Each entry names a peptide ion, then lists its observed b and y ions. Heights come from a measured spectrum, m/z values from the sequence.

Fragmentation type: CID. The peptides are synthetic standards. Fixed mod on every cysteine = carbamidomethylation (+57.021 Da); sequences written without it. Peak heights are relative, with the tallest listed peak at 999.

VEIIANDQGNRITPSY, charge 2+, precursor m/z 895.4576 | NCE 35
269.11 20 y2
342.20 20 b3
366.17 430 y3
455.29 10 b4
467.21 120 y4
526.32 20 b5
580.30 10 y5
605.81 20 b11++
640.37 10 b6
712.88 70 b13++
724.86 30 y13++
736.40 40 y6
755.39 30 b7
761.40 30 b14++
781.40 30 y14++
804.92 90 b15++
850.44 20 y7
907.46 50 y8
1035.52 40 y9
1054.52 20 b10
1150.55 40 y10
1210.62 80 b11
1264.59 70 y11
1323.70 250 b12
1335.63 90 y12
1424.75 999 b13
1448.71 20 y13

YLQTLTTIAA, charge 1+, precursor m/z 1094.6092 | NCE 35
619.34 82 b5
720.39 82 b6
821.44 163 b7
934.52 999 b8
1005.56 550 b9

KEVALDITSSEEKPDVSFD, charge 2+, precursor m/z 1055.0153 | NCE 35
357.21 70 b3
368.15 20 y3
428.25 90 b4
467.21 40 y4
541.33 320 b5
582.24 30 y5
620.27 20 y11++
651.82 30 b12++
656.36 500 b6
670.80 30 y12++
679.29 599 y6
715.87 20 b13++
727.34 10 y13++
764.40 30 b14++
769.45 589 b7
807.39 420 y7
821.91 330 b15++
841.39 10 y15++
870.49 430 b8
871.45 549 b16++
876.91 30 y16++
914.96 290 b17++
926.45 20 y17++
936.43 280 y8
957.53 290 b9
988.50 589 b18++
990.97 160 y18++
1044.56 80 b10
1065.47 50 y9
1152.51 310 y10
1173.60 360 b11
1239.54 509 y11
1302.64 589 b12
1340.59 909 y12
1430.74 999 b13
1453.67 629 y13
1527.79 20 b14
1568.70 350 y14
1642.82 120 b15
1681.78 150 y15
1741.89 60 b16
1752.82 130 y16
1851.89 70 y17
1980.93 40 y18

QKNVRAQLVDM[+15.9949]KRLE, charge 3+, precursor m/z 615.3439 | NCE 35
346.69 583 y5++
404.21 166 y6++
417.25 166 y3
453.74 166 y7++
510.28 416 y8++
545.34 166 y4
609.83 583 y10++
687.88 250 y11++
692.38 250 y5
737.41 83 y12++
794.44 999 y13++
807.40 500 y6
848.99 83 b14++
906.47 166 y7

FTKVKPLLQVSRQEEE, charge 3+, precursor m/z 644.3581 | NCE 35
249.12 60 b2
277.10 20 y2
377.22 40 b3
406.15 10 y3
407.76 20 b7++
438.71 30 y7++
464.30 90 b8++
476.29 110 b4
502.74 10 y8++
528.33 140 b9++
534.20 20 y4
559.28 20 y9++
577.87 110 b10++
604.38 40 b5
621.38 40 b11++
664.35 80 y11++
690.31 110 y5
699.43 120 b12++
728.39 220 y12++
763.46 70 b13++
777.34 719 y6
814.52 70 b7
827.99 509 b14++
841.98 410 y14++
876.41 460 y7
892.50 999 y15++
927.60 110 b8
1004.46 170 y8
1055.66 30 b9
1117.55 30 y9
1327.69 40 y11

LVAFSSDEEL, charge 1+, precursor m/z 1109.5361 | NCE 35
431.27 10 b4
505.21 20 y4
518.30 40 b5
592.25 30 y5
605.33 30 b6
679.28 140 y6
720.36 180 b7
826.35 260 y7
849.40 360 b8
897.38 300 y8
978.44 999 b9
996.45 50 y9

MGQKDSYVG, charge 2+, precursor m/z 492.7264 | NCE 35
175.11 60 y2
189.07 10 b2
317.13 40 b3
338.17 20 y3
398.70 30 y7++
405.68 120 b7++
425.20 30 y4
427.21 20 y8++
445.22 310 b4
455.21 999 b8++
540.23 20 y5
560.25 40 b5
647.28 40 b6
668.33 100 y6
796.38 50 y7
810.35 679 b7
853.41 80 y8